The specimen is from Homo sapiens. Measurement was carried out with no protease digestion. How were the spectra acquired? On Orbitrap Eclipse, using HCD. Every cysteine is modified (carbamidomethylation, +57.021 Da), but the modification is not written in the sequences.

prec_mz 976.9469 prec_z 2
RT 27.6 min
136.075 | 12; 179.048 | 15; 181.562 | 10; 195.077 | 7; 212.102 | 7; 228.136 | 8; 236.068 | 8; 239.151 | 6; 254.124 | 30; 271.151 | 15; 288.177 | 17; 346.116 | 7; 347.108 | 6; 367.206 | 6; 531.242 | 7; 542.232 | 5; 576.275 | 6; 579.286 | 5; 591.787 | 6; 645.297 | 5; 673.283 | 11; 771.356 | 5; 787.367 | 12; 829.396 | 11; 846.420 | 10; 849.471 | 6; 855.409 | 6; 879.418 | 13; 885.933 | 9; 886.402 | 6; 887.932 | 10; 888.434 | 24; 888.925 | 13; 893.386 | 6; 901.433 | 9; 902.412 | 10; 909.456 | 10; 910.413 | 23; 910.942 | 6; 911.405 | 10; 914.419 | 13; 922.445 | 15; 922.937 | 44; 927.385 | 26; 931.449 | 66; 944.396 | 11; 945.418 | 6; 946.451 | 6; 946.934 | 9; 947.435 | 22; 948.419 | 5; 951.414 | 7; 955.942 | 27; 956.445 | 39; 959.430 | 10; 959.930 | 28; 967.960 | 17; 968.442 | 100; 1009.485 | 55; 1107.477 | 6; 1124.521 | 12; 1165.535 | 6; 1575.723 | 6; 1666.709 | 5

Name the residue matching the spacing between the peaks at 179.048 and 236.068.
The residue matching the gap of 57.020 is glycine (G), residue mass 57.021.

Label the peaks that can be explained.
179.05 y1+ +C, 236.07 y2+ +G, 910.41 y7+, 1009.49 y8+ +V, 1124.52 y9+ +D, 271.15 b2+ +NR, 673.28 b5+ +CQN, 829.40 b6+ +R, 944.40 b7+ +D, 887.93 b14++, 346.12 y3-H2O+, 347.11 y3-NH3+, 893.39 y7-NH3+, 1107.48 y9-NH3+, 911.41 y14-NH3++, 254.12 b2-NH3+, 927.39 b7-NH3+, 591.79 b9-NH3++, 879.42 b14-NH3++, 967.96 prec-H2O++, 968.44 prec-NH3++, 136.08 imm Y

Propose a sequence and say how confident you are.
NRCQNRDVRQYVQGC (0.99)

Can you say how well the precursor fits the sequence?
The expected m/z is 976.9499, making the error -3.1 ppm.